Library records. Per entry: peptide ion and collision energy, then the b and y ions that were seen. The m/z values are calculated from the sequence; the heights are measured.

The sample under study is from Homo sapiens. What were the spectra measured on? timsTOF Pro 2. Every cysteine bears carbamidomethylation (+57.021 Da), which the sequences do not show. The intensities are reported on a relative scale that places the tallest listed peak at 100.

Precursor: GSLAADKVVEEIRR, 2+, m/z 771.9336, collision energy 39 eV
[258.145]=43 = b3
[329.182]=100 = b4
[515.246]=35 = b6
[573.347]=54 = y4
[900.526]=66 = y7

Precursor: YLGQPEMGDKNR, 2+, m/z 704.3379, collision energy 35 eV
[277.155]=30 = b2
[462.235]=34 = b4
[532.284]=24 = y4
[589.305]=17 = y5
[720.346]=50 = y6
[849.388]=15 = y7
[946.441]=100 = y8
[1131.521]=30 = y10

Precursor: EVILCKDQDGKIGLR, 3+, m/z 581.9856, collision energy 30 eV
[229.118]=46 = b2
[322.216]=49 = y6++
[342.202]=38 = b3
[345.224]=42 = y3
[379.730]=26 = y7++
[443.759]=50 = y8++
[455.286]=20 = b4
[458.309]=28 = y4
[501.272]=65 = y9++
[565.320]=30 = y10++
[579.777]=51 = b10++
[586.404]=8 = y5
[643.425]=9 = y6
[645.335]=100 = y11++
[701.877]=43 = y12++
[758.419]=8 = y13++
[758.452]=27 = y7
[886.510]=23 = y8
[1001.537]=24 = y9
[1129.632]=14 = y10
[1289.663]=33 = y11

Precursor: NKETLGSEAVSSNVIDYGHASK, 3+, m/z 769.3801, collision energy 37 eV
[243.145]=50 = b2
[372.188]=100 = b3
[430.211]=46 = b8++
[442.241]=32 = y4
[445.722]=90 = y8++
[465.730]=58 = b9++
[473.235]=16 = b4
[495.256]=83 = y9++
[499.262]=81 = y5
[515.264]=34 = b10++
[558.780]=88 = b11++
[586.320]=41 = b5
[595.794]=54 = y11++
[602.296]=89 = b12++
[639.310]=67 = y12++
[643.341]=14 = b6
[659.318]=61 = b13++
[662.326]=44 = y6
[688.844]=12 = y13++
[708.852]=45 = b14++
[777.353]=52 = y7
[822.907]=30 = b16++
[832.400]=62 = y16++
[859.416]=18 = b8
[890.437]=31 = y8
[904.439]=40 = b17++
[930.453]=29 = b9
[967.976]=45 = y19++
[989.505]=27 = y9
[1001.479]=52 = b19++
[1029.521]=41 = b10
[1032.498]=50 = y20++
[1080.514]=26 = b21++
[1103.548]=50 = y10
[1116.553]=30 = b11
[1190.580]=66 = y11
[1277.612]=29 = y12
[1317.628]=14 = b13
[1447.718]=25 = y14
[1644.807]=25 = b16

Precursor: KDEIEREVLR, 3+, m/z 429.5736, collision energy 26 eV
[288.203]=26 = y2
[336.711]=13 = y5++
[387.271]=18 = y3
[401.233]=31 = y6++
[457.775]=40 = y7++
[516.314]=45 = y4
[522.296]=38 = y8++
[579.809]=100 = y9++

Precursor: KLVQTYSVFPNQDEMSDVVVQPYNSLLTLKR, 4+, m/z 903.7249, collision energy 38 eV
[469.313]=56 = b4
[472.798]=54 = y8++
[570.361]=12 = b5
[602.856]=100 = y10++
[716.420]=26 = y12++
[733.424]=49 = b6
[765.954]=51 = y13++
[820.456]=87 = b7
[830.546]=12 = y7
[890.932]=14 = b15++
[916.517]=12 = y16++
[919.525]=83 = b8
[944.589]=26 = y8
[982.038]=15 = y17++
[1066.593]=75 = b9
[1104.073]=42 = y19++
[1168.102]=13 = y20++
[1204.594]=42 = b21++
[1204.705]=50 = y10
[1253.120]=27 = b22++
[1273.650]=51 = y22++
[1277.689]=32 = b11
[1332.763]=49 = y11
[1530.900]=45 = y13

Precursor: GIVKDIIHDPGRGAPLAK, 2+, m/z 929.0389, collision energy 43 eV
[270.181]=66 = b3
[428.287]=56 = y4
[513.303]=88 = b5
[626.387]=59 = b6
[739.471]=27 = b7
[866.521]=56 = y9
[981.548]=29 = y10
[991.557]=100 = b9
[1118.607]=24 = y11
[1344.775]=73 = y13

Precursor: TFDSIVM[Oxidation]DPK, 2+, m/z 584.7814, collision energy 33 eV
[244.166]=73 = y2
[359.193]=87 = y3
[364.150]=97 = b3
[506.228]=21 = y4
[605.296]=100 = y5
[718.380]=32 = y6
[805.412]=34 = y7

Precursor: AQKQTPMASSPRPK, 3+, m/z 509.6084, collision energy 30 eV
[200.103]=70 = b2
[244.166]=39 = y2
[327.682]=12 = b6++
[328.198]=26 = b3
[393.202]=12 = b7++
[400.267]=24 = y3
[456.257]=12 = b4
[497.319]=86 = y4
[557.304]=45 = b5
[564.279]=73 = b11++
[584.352]=66 = y5
[654.357]=25 = b6
[664.361]=25 = y12++
[671.383]=100 = y6
[742.421]=73 = y7
[785.397]=12 = b7
[873.461]=12 = y8
[970.514]=87 = y9

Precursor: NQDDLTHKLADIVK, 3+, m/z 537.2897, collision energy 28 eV
[246.181]=57 = y2
[358.136]=76 = b3
[359.265]=43 = y3
[393.758]=37 = y7++
[462.287]=48 = y8++
[474.292]=36 = y4
[512.811]=71 = y9++
[545.329]=31 = y5
[569.353]=36 = y10++
[586.247]=33 = b5
[626.867]=29 = y11++
[658.413]=45 = y6
[684.380]=96 = y12++
[786.508]=100 = y7
[923.567]=28 = y8
[1024.615]=99 = y9

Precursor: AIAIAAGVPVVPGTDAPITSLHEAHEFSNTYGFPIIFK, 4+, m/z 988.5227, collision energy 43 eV
[256.166]=100 = b3
[511.324]=68 = b6
[568.345]=68 = b7
[600.327]=19 = y10++
[667.414]=60 = b8
[764.471]=21 = y6
[984.555]=79 = y8
[1075.539]=81 = y18++
[1199.646]=44 = y10
[1333.203]=35 = b27++
[1495.240]=65 = y27++
[1544.774]=54 = y28++
[1642.835]=93 = y30++

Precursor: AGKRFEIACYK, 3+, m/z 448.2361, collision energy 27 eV
[257.161]=28 = b3
[310.176]=69 = y2
[401.732]=55 = b7++
[413.262]=45 = b4
[470.207]=48 = y3
[541.244]=24 = y4
[560.330]=11 = b5
[636.332]=100 = y10++
[654.328]=52 = y5
[689.373]=26 = b6
[873.494]=39 = b8

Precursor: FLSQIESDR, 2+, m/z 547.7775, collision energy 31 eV
[348.192]=11 = b3
[377.178]=97 = y3
[476.250]=45 = b4
[506.221]=54 = y4
[619.305]=100 = y5
[747.363]=36 = y6
[834.395]=58 = y7
[947.479]=42 = y8